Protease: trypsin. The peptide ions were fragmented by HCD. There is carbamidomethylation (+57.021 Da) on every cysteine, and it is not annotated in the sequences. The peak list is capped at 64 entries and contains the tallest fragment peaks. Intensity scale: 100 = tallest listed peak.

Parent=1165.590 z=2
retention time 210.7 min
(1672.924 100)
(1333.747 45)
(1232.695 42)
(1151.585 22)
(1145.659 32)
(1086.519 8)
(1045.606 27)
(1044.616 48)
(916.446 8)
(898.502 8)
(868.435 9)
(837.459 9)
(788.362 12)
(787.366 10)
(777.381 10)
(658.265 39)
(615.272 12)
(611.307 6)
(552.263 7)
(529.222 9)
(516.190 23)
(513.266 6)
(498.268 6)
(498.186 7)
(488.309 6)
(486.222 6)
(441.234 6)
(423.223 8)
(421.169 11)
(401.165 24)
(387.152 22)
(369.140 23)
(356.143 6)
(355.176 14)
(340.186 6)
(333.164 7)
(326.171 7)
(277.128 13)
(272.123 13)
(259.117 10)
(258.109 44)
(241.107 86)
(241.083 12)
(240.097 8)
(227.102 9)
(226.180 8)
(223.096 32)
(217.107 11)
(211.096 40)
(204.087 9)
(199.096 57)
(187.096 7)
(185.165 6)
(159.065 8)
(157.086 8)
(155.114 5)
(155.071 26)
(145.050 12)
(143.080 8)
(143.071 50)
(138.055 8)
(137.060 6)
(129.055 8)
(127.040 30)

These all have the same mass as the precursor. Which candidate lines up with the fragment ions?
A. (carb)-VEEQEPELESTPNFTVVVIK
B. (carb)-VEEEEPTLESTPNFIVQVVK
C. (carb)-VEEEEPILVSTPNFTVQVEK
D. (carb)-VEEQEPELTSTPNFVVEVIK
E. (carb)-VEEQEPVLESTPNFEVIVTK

(carb)-VEEQEPELTSTPNFVVEVIK, labeled D. Matched fragment ions of the b and y series: 7 for A, 3 for B, 3 for C, 11 for D and 6 for E.

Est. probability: 0.99
Peaks accounted for:
mz,ion
143.08,b(1)+
272.12,b(2)+
340.19,int PEL
369.14,int EEQ-H2O
387.15,int EEQ
401.17,b(3)+
441.23,int PELT
488.31,y(4)+
529.22,b(4)+
658.27,b(5)+
1044.62,y(9)+
1145.66,y(10)+
1232.70,y(11)+
1333.75,y(12)+
1672.92,y(15)+